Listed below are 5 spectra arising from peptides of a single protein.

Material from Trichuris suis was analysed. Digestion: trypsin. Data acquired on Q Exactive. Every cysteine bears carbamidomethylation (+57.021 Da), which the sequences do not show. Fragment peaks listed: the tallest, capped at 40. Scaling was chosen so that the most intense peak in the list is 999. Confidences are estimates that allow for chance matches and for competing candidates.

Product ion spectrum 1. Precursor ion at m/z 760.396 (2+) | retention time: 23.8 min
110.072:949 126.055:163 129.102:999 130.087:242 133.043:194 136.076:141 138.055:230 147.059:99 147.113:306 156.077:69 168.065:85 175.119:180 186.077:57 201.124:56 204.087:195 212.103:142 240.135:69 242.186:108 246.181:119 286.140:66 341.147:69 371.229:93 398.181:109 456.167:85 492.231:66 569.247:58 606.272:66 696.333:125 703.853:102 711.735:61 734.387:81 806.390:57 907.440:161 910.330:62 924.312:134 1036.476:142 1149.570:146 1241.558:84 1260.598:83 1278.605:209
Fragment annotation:
147.11 y(1) +K
492.23 y(4) +SEE
606.27 y(5) +N
806.39 y(7) +SL
907.44 y(8) +T
1036.48 y(9) +E
1149.57 y(10) +L
1278.61 y(11) +E
703.85 y(12)^2 +K
242.19 b(2) +IK
371.23 b(3) +E
129.10 y(1)-H2O
130.09 y(1)-NH3
1260.60 y(11)-H2O
Proposed peptide: IKELETSLNSEEK (confidence 99%)

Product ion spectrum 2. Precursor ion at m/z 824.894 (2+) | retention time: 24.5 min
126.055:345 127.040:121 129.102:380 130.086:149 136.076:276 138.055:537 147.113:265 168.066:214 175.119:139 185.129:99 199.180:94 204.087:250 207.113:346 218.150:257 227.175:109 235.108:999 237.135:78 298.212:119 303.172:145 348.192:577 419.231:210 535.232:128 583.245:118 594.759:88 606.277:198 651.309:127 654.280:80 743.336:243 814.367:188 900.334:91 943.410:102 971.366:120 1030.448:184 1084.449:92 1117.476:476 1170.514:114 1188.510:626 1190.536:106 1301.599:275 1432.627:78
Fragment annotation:
147.11 y(1) +K
218.15 y(2) +A
535.23 y(5) +SDD
606.28 y(6) +A
743.34 y(7) +H
814.37 y(8) +A
943.41 y(9) +E
1030.45 y(10) +S
1117.48 y(11) +S
1188.51 y(12) +A
594.76 y(12)^2
1301.60 y(13) +L
651.31 y(13)^2
235.11 b(2) +YA
348.19 b(3) +I
129.10 y(1)-H2O
130.09 y(1)-NH3
1170.51 y(12)-H2O
207.11 a(2)
185.13 int(AI)
199.18 int(IL-CO)
227.18 int(IL)
298.21 int(AIL)
136.08 imm Y
Proposed peptide: YAILASSEAHASDDAK (confidence 99%)

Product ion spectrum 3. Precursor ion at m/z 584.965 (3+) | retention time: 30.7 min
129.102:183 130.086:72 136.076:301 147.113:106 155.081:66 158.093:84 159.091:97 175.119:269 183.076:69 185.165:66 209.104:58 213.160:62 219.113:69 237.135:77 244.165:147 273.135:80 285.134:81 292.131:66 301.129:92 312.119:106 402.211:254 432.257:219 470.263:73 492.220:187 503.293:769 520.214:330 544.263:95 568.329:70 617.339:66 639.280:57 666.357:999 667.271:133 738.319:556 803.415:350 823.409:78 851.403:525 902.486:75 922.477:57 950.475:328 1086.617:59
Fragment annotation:
175.12 y(1) +R
432.26 y(4) +GTV
503.29 y(5) +A
666.36 y(6) +Y
803.42 y(7) +H
402.21 y(7)^2
902.49 y(8) +V
617.34 y(11)^2 +FAL
183.08 b(2) +(-17.03)-QA
312.12 b(3) +E
520.21 b(5) +AH
738.32 b(7) +FA
851.40 b(8) +L
950.48 b(9) +V
158.09 y(1)-NH3
155.08 a(2)
492.22 a(5)
823.41 a(8)
922.48 a(9)
185.17 int(LV-CO)
209.10 int(AH)
213.16 int(LV)
219.11 int(FA)
237.14 int(VH)
273.14 int(HY-CO)
285.13 int(HF)
292.13 int(YAG)
301.13 int(HY)
136.08 imm Y
Proposed peptide: (-17.03)-QAEAHFALVHYAGTVR (confidence 99%)

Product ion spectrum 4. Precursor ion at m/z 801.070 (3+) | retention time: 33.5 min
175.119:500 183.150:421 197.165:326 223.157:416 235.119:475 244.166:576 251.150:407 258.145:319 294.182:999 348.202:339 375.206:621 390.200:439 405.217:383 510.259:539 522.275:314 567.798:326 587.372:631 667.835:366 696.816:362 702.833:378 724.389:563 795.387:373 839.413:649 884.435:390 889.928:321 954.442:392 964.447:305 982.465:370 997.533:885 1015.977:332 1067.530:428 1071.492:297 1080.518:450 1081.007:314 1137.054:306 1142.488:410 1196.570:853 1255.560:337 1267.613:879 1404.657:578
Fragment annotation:
294.18 y(2) +FK
510.26 y(4) +SE
724.39 y(6) +TL
839.41 y(7) +D
954.44 y(8) +D
1067.53 y(9) +L
1196.57 y(10) +E
1267.61 y(11) +A
1404.66 y(12) +H
702.83 y(12)^2
1015.98 y(18)^2
1080.52 y(19)^2 +E
1137.05 y(20)^2 +L
884.44 b(8)
997.53 b(9) +L
567.80 b(10)^2 +H
667.84 b(12)^2 +AE
889.93 b(16)^2
405.22 y(3)-H2O
1071.49 y(19)-H2O^2
795.39 prec-NH3^3
223.16 int(LH-CO)
251.15 int(LH)
Proposed peptide: KLEGEQQALHAELDDTLSEFK (confidence 99%)

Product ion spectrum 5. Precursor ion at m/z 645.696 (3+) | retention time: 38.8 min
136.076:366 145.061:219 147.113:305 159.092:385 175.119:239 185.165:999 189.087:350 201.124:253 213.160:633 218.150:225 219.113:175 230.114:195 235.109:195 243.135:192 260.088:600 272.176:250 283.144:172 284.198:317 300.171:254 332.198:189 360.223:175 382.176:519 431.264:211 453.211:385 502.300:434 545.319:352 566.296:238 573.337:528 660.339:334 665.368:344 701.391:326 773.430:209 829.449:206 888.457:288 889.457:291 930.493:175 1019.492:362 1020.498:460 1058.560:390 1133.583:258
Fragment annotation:
147.11 y(1) +K
218.15 y(2) +A
360.22 y(4) +AA
431.26 y(5) +A
502.30 y(6) +A
573.34 y(7) +A
701.39 y(8) +Q
829.45 y(9) +Q
930.49 y(10) +T
1058.56 y(12) +GA
213.16 b(2) +VI
284.20 b(3) +A
665.37 b(6) +YFA
201.12 y(2)-NH3
185.17 a(2)
219.11 int(FA)
230.11 int(TQ)
235.11 int(AY)
332.20 int(FAI)
382.18 int(AYF)
453.21 int(AYFA)
136.08 imm Y
Proposed peptide: VIAYFAIVGATQQAAAAAAK (confidence 99%)
Probably co-isolated: SGDLELWLMDIDGANKR/3 at m/z 644.99, with b(2) 145.06, y(1) 175.12, b(3) 260.09, y(5) 545.32, y(6) 660.34, y(7) 773.43, y(8) 888.46, y(9) 1019.49

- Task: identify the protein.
  Myosin-3 (M513_03222, A0A085MX24).